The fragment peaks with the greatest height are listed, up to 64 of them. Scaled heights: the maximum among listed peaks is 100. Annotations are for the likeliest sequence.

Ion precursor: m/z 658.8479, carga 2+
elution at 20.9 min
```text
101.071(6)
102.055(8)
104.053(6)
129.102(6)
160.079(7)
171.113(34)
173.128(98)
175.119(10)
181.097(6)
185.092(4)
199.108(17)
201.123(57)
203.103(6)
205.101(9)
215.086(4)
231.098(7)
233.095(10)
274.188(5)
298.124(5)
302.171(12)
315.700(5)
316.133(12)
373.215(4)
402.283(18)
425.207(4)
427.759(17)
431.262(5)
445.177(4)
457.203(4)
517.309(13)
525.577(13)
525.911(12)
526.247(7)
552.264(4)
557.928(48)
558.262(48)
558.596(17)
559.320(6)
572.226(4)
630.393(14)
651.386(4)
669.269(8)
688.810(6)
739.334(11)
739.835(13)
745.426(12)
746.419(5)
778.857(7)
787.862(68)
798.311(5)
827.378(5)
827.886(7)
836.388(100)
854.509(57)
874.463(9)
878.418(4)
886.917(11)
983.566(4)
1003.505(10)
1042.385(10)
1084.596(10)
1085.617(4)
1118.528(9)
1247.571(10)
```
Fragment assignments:
- y4+, 431.262
- y5+ +Q, 559.320
- y8+ +PVV, 854.509
- y8++, 427.759
- y10+ +TE, 1084.596
- b2+ +MT, 233.095
- y1-H2O+, 129.102
- b2-H2O+, 215.086
- b3-H2O+, 316.133
- b4-H2O+, 445.177
- a2+, 205.101
- imm. Q, 101.071
- imm. E, 102.055
- imm. M, 104.053
Leading candidate: MTTEPVVQNLGK
Reliability: strong
Modifications: none
Chemical formula: C56H97N15O19S
Mass error: +0.5 ppm
Matched intensity: 17%
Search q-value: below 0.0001
Taxon: Akkermansia muciniphila
Neutral mass: 1315.681 Da
Stretches of unproven order: M1-T2, T3-E4, P5-V7, N9-K12
Likely interfering peptide: TVTPPTEEDEEDLDKVR (3+), giving y1+ 175.119, b2+ 201.123, y2+ 274.188, b3+ 302.171, y3+ 402.283, y4+ 517.309, y5+ 630.393, y7+ 874.463, y8+ 1003.505, y9+ 1118.528, y10+ 1247.571

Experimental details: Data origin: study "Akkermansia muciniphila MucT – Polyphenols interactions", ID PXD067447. Sample species: Akkermansia muciniphila ATCC BAA-835. Sample details: strain: MucT (ATCC BAA-835); material: cells; medium: basal medium; treatment: vehicle control; time: 21 h. Protein digestion was performed with trypsin. Recorded with HCD fragmentation (instrument: Orbitrap Exploris 480).